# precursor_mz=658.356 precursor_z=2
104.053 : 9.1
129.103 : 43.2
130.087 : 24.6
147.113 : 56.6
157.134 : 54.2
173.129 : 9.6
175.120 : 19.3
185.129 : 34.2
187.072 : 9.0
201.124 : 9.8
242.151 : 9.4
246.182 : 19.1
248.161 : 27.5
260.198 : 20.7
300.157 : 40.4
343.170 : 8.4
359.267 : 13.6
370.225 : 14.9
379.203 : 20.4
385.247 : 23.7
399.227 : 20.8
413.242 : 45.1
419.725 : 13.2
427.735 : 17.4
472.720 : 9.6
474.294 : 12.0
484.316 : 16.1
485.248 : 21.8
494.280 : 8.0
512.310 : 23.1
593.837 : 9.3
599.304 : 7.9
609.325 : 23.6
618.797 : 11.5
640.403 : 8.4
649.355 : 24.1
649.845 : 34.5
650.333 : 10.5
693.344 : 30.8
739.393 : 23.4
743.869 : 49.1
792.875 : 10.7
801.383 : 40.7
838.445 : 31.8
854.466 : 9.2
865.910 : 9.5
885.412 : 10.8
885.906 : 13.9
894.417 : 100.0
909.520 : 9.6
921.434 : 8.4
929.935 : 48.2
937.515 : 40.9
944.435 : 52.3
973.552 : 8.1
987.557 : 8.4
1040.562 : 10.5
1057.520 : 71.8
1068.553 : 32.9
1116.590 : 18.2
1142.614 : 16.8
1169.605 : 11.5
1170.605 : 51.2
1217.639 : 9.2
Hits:
#1 EGRPAVEVVMTK [0.90]
Elemental formula: C56H98N16O18S
Intensity explained: 32%
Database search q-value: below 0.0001
Organism: Nitratidesulfovibrio vulgaris
Observed mass: 1314.697 Da
Fragment ions:
y1	147.11
y1-H2O	129.10
b9	937.52
int AVE	300.16
precursor-NH3(2+)	649.85
b10	1068.55
b8	838.45
y2	248.16
y1-NH3	130.09
precursor-H2O(2+)	649.36
int AVEV	399.23
y3	379.20
b8(2+)	419.73
b11	1169.61
a10	1040.56
a9	909.52
y11(2+)	593.84
M immonium	104.05
b2	187.07
b3	343.17
y9	973.55

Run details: Species in the dataset: Nitratidesulfovibrio vulgaris str. Hildenborough and Methanococcus maripaludis S2. Experimental condition: material: whole cells; medium: CCMA medium, anaerobic, 37 °C; time: stationary phase. Proteins were subjected to digestion with trypsin. Tandem mass spectra were obtained on Orbitrap Exploris 480 by means of HCD fragmentation.